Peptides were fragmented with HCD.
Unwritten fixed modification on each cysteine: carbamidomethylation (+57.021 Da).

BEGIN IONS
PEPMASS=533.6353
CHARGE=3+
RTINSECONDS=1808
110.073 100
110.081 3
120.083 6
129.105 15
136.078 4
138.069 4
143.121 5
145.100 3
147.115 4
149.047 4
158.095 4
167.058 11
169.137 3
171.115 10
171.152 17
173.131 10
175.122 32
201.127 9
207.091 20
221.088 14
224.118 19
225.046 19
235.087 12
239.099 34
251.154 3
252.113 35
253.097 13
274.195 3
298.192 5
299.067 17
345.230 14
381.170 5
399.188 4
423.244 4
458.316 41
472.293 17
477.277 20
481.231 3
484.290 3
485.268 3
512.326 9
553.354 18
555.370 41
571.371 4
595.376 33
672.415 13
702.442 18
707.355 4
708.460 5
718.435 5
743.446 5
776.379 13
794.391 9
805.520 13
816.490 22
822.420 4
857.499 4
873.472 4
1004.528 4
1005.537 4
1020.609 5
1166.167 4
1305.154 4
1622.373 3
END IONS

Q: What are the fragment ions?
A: 110.073 imm. H, 158.095 y1-NH3, 171.152 a2, 175.122 y1, 274.195 y2, 298.192 y5++, 345.230 y3, 458.316 y4, 595.376 y5, 707.355 b7, 708.460 y6, 776.379 b8-H2O, 794.391 b8, 805.520 y7, 1004.528 b10, 1005.537 b10 isotope, 1020.609 y10

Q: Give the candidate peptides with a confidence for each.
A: VVDHQGASPLHLAVR - near certain

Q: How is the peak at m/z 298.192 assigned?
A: The annotation at m/z 298.192 is y5++, which stands for the last 5 residues (HLAVR), charge 2+.

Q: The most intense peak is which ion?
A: At m/z 110.073 the ion is imm. H, which denotes the immonium ion of histidine.

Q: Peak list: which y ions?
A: y1, y2, y3, y4, y5, y6, y7 and y10.